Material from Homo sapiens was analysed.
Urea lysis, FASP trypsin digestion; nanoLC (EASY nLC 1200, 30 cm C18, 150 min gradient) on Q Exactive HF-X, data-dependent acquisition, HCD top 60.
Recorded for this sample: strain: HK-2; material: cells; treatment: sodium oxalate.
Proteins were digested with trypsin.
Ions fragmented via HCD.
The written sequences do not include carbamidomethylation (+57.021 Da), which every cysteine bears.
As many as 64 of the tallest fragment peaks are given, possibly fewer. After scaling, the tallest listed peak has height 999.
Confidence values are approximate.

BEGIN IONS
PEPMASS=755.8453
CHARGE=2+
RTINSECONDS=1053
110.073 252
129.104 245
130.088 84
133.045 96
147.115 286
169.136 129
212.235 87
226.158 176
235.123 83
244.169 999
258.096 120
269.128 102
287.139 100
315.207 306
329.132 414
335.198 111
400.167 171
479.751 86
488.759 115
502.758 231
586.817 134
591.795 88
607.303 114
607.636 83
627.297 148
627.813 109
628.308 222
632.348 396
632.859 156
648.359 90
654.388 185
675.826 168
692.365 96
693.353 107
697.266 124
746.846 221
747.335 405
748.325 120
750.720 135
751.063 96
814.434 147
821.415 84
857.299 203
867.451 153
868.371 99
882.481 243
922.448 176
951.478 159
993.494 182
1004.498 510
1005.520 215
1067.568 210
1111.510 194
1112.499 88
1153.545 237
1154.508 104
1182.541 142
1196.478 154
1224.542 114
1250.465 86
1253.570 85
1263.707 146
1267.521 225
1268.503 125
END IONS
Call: CPAACHCPLEAPK (99%)
Modifications: only the fixed ones
Chemical formula: C62H99N19O19S3
Mass error: +15.5 ppm
Backbone bonds with an ion: 10 of 12
Source protein: CCN family member 1 (CCN1, O00622)
Taxon: Homo sapiens
Precursor neutral mass: 1509.676 Da
Termini: one end was not made by the enzyme
Residues the ladder does not order: P8-E10
Fragment matches:
147.115: y1+
244.169: y2+
315.207: y3+
654.388: y6+
814.434: y7+
951.478: y8+
1111.510: y9+
1182.541: y10+
1253.570: y11+
627.297: y11++
675.826: y12++
258.096: b2+
329.132: b3+
400.167: b4+
697.266: b6+
857.299: b7+
1196.478: b10+
1267.521: b11+
129.104: y1-H2O+
130.088: y1-NH3+
226.158: y2-H2O+
133.045: a1+
746.846: precursor-H2O++
747.335: precursor-NH3++
110.073: immonium H